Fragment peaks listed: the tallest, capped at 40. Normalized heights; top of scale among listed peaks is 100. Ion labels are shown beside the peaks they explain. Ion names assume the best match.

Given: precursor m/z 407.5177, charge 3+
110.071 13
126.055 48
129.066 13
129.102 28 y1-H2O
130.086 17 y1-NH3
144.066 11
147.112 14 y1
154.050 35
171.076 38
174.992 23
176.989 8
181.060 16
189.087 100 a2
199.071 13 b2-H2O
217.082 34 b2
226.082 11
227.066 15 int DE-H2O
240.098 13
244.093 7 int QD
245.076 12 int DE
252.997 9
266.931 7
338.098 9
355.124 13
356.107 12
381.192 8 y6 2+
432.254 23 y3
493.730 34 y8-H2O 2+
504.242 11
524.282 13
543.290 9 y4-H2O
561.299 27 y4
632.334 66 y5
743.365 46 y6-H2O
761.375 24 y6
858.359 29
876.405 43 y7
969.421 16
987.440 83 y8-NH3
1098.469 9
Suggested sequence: SEQDEAEREK
Confidence: confident, 99%
Modified residues: none | Formula: C47H77N15O23 | Mass error: -0.3 ppm | Cleavages seen: 7 of 9 | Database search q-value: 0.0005 | Order taken from the database: S1-E2, R8-E9

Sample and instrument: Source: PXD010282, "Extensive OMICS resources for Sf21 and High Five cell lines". Organisms in this study: Spodoptera frugiperda and Trichoplusia ni. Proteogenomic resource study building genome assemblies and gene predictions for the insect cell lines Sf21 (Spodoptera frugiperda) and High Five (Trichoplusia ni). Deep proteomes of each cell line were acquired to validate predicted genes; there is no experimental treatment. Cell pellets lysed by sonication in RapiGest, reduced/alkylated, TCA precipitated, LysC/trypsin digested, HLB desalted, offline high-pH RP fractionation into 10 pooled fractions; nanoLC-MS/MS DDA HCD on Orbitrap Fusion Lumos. Experimental condition: strain: Sf21; material: cells; extract: tryptic peptides, high pH reversed-phase prefractionated; method: MaxQuant Andromeda peak list, HCD FTMS. The sample was digested using trypsin. The peak lists were processed by MaxQuant, which moves fragments of known charge to their 1+ m/z.